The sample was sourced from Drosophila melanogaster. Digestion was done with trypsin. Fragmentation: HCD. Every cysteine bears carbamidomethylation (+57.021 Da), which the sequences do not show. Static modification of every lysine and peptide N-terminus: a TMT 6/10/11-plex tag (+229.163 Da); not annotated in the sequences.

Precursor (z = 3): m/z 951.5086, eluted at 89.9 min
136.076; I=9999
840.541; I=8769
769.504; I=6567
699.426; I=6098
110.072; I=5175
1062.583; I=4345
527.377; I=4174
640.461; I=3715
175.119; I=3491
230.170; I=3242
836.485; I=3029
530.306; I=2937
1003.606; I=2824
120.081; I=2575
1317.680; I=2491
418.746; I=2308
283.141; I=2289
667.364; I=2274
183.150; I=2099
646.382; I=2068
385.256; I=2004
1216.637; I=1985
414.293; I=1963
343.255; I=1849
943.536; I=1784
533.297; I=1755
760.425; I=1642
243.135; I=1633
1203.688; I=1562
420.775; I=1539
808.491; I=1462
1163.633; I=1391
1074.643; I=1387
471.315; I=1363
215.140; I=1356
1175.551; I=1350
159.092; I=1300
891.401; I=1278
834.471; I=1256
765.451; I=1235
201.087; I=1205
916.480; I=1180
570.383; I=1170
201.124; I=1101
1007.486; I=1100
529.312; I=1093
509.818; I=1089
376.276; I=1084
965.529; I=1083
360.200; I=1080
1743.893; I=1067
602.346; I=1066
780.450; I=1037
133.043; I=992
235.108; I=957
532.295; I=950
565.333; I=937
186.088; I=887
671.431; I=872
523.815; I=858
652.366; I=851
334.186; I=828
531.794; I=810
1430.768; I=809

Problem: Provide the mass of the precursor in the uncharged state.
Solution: Taking the proton mass 1.00728 off the m/z and then multiplying by 3 gives 2851.504 Da.

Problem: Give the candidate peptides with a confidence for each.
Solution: LALIEAYAELEEDTPGQIHGIANR (prob. 0.99)

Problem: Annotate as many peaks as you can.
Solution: Imm-H = 110.072; Imm-Y = 136.076; y1 = 175.119; GQ internal = 186.088; EA internal = 201.087; IE-CO internal = 215.140; tag ion = 230.170; AY internal = 235.108; IE internal = 243.135; PGQ internal = 283.141; y6++ = 334.186; b1 = 343.255; y3 = 360.200; b2 = 414.293; b3 = 527.377; y5 = 530.306; y10++ = 531.794; y10++ isotope = 532.295; b4 = 640.461; y6 = 667.364; b5 = 769.504; y7 = 780.450; b6 = 840.541; y9 = 965.529; b7 = 1003.606; y10 = 1062.583; b8 = 1074.643; y11 = 1163.633; b9 = 1203.688

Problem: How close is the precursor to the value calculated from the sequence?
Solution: Against the calculated m/z of 951.5046, the error is +4.2 ppm.

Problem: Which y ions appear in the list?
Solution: y1, y3, y5, y6, y7, y9, y10 and y11.